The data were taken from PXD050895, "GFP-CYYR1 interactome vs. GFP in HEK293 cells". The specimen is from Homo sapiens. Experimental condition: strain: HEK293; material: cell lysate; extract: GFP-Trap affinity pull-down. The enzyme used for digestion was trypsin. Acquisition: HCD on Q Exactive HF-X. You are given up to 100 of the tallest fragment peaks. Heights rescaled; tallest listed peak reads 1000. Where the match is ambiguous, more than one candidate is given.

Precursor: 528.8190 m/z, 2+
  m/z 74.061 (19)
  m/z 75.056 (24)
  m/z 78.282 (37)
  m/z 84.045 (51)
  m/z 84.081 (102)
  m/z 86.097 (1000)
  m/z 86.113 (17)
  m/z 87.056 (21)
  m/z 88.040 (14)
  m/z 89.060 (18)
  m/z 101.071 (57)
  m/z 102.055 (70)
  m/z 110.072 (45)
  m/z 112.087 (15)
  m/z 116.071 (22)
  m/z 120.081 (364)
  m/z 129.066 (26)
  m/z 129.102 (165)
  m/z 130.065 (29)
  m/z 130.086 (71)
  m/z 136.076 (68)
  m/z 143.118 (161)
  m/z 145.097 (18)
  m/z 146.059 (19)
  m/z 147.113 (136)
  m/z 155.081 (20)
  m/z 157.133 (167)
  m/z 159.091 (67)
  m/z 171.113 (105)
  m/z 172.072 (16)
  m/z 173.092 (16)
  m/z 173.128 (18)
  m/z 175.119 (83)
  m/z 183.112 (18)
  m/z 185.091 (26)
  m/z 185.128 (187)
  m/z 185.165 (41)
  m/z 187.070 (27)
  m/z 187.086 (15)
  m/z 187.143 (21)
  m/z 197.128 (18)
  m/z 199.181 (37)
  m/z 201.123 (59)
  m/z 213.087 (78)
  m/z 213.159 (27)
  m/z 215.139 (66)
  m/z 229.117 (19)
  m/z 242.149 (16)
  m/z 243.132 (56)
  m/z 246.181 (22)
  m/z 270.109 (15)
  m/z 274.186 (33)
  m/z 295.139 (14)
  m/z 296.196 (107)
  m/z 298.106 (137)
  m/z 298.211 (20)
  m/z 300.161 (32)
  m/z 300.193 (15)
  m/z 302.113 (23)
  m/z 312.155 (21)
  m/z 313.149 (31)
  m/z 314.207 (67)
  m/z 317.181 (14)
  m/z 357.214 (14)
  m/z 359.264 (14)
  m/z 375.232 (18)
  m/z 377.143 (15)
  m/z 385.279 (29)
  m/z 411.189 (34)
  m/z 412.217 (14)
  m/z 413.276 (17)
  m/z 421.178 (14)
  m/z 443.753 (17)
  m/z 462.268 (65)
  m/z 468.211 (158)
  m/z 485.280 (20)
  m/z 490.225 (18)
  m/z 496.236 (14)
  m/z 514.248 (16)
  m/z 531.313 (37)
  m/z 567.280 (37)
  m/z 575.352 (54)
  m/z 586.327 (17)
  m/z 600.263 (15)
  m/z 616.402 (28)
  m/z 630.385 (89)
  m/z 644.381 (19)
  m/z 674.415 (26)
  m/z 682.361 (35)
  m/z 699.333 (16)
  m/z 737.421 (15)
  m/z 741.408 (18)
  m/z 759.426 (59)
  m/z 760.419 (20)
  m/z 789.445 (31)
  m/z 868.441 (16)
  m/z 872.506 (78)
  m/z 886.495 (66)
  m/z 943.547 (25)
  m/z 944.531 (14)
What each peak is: y1 +R 175.119 | y4 +WIR 630.385 | y5 +E 759.426 | y6 +I 872.506 | b2 +AL 185.128 | b3 +I 298.211 | y5-H2O 741.408 | a2 157.133 | imm(E-H2O) 84.045 | imm(L/I) 86.097 | imm(E) 102.055 | imm(R-NH3) 112.087 | imm(W) 159.091
Assignment: ALIEWIRR - medium, 75%